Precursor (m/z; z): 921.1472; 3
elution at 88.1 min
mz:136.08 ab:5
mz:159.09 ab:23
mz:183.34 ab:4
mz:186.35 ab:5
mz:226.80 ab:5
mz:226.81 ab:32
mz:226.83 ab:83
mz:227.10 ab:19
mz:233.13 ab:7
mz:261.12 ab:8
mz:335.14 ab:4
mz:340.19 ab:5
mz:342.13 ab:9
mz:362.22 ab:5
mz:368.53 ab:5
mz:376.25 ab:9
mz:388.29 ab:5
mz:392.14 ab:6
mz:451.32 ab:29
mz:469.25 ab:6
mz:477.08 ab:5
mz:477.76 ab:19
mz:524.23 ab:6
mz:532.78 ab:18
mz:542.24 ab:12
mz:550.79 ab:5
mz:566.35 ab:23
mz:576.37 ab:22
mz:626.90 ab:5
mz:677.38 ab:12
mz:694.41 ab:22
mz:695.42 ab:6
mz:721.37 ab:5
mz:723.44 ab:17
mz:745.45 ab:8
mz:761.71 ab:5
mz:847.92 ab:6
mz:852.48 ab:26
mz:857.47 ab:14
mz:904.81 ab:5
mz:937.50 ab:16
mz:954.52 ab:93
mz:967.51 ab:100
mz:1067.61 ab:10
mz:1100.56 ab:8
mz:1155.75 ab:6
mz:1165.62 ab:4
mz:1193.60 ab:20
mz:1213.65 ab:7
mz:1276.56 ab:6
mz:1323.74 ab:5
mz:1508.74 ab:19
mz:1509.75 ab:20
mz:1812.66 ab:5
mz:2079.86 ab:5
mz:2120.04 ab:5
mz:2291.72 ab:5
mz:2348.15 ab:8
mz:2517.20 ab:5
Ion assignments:
136.08: immonium Y
159.09: immonium W
227.10: int(PE)
233.13: int(PY-CO)
261.12: int(PY)
340.19: int(PEL)
342.13: int(EDP)
376.25: b1
392.14: int(FED)
451.32: y1
469.25: y5-NH3(2+)
477.76: y5(2+)
542.24: int(PELSD)
566.35: y2
576.37: b3
677.38: y3-NH3
694.41: y3
723.44: b4
852.48: b5
857.47: y4
937.50: y5-NH3
954.52: y5
967.51: b6
1067.61: y6
1193.60: b8
1508.74: b11
1509.75: b11 M+1
Proposed peptides: {"[TMTpro]-ATVFEDPELSDWLPYQDK[TMTpro]": "99%"}
Mods: a TMTpro tag on the N-terminus and a TMTpro tag on K18
Elemental formula: C115[13C]14H191N23[15N]4O39
Monoisotopic mass: 2760.4144 Da
Error: +2.0 ppm
Bonds covered: 13 of 17
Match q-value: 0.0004
Measured neutral mass: 2760.420 Da
Order not fixed by the main ion series: T2-V3, P7-E8, L9-D11

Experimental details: The enzyme used for digestion was trypsin. The mass spectrometer was Orbitrap Fusion Lumos.